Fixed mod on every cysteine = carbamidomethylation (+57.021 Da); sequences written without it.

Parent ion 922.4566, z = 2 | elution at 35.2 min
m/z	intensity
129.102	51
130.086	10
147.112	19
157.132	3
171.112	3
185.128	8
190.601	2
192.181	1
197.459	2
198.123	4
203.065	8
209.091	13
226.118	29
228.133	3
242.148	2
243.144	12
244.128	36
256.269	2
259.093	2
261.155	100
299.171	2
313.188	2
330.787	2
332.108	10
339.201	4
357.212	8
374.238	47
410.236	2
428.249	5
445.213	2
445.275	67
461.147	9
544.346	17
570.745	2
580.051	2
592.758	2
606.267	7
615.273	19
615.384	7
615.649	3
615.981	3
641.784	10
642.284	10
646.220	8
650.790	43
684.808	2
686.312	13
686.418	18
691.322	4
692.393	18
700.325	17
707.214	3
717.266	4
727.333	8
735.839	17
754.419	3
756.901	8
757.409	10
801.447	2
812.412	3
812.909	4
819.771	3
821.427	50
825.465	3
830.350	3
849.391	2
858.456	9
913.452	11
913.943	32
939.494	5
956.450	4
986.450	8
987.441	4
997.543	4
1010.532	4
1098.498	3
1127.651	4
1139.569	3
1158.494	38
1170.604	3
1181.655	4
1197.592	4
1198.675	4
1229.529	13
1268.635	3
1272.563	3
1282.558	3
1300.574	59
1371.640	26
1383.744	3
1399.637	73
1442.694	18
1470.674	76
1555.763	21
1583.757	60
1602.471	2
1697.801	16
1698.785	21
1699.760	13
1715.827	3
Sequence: SDEEGQALRGDAAVALNK, probability 99%
Formula: C75H126N24O30; Mass error: -4.6 ppm; Cleavages seen: 15 of 17; Source protein: Ras-related protein Rab-17 (RAB17, Q9H0T7); Location: 184-201; Observed mass: 1842.899 Da
Fragment annotation:
ion	m/z
y1-H2O	129.102
y1-NH3	130.086
y1	147.112
int(AL-CO)	157.132
int(AV)	171.112
int(AL)	185.128
b2	203.065
int(LN)	228.133
int(AAV)	242.148
y2-H2O	243.144
y2-NH3	244.128
int(EE)	259.093
y2	261.155
int(ALN)	299.171
int(QAL)	313.188
b3	332.108
y3-NH3	357.212
y3	374.238
y4-NH3	428.249
y4	445.275
b4	461.147
y5	544.346
b11-H2O^2+	570.745
b12-H2O^2+	606.267
b12^2+	615.273
y6	615.384
b13-H2O^2+	641.784
b13-NH3^2+	642.284
b6	646.220
b13^2+	650.790
y7	686.418
b14-H2O^2+	691.322
y14^2+	692.393
b14^2+	700.325
b7	717.266
b15-NH3^2+	727.333
b15^2+	735.839
y15^2+	756.901
y15^2+ M+1	757.409
y8	801.447
y16-H2O^2+	812.412
y16-NH3^2+	812.909
y16^2+	821.427
b8	830.350
y9	858.456
parent-H2O^2+	913.452
parent-NH3^2+	913.943
b9	986.450
y10-NH3	997.543
y11	1127.651
b11	1158.494
y12-NH3	1181.655
y12	1198.675
b12	1229.529
b13-H2O	1282.558
b13	1300.574
a14	1371.640
b14	1399.637
b15	1470.674
a16	1555.763
b16	1583.757
b17	1697.801

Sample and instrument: Organism: Homo sapiens. The protein sample was treated with trypsin for digestion. The data were collected using HCD fragmentation.